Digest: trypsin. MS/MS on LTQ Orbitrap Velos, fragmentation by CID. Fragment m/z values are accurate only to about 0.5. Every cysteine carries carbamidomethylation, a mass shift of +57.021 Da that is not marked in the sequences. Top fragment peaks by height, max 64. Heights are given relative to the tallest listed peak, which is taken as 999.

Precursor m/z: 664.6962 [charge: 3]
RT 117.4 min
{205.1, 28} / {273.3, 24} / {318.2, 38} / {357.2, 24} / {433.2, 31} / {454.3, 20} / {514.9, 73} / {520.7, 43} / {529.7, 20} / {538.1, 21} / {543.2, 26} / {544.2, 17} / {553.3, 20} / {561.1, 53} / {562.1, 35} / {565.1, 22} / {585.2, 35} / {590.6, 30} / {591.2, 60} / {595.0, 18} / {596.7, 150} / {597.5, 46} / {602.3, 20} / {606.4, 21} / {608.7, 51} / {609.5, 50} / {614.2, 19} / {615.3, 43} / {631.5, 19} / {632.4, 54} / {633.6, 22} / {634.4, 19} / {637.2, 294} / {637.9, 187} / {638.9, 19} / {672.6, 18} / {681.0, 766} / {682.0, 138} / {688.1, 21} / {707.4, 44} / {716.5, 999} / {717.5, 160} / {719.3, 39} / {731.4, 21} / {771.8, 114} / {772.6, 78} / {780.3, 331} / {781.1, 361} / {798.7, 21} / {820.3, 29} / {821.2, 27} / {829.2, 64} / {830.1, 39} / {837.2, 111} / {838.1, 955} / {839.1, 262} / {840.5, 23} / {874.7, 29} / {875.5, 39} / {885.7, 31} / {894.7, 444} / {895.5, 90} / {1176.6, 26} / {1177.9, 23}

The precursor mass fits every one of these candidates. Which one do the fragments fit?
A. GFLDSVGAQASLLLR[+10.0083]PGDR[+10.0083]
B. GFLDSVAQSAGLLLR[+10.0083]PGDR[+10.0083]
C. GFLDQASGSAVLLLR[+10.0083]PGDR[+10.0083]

The answer is C, GFLDQASGSAVLLLR[+10.0083]PGDR[+10.0083]. The matched b and y ions number 10 for A, 10 for B and 17 for C.

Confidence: very strong, 99%
Annotated peaks: 716.5 y14²⁺; 838.1 y16²⁺; 681.0 y13²⁺; 894.7 y17²⁺; 780.3 y15²⁺; 637.2 y12²⁺; 596.7 y17³⁺; 771.8 y15-H2O²⁺ or y15-NH3²⁺; 632.4 b6; 561.1 b5; 615.3 b6-NH3; 719.3 b7; 318.2 b3; 433.2 b4; 205.1 b2; 543.2 b5-H2O; 357.2 y3; 633.6 b6 13C; 454.3 y4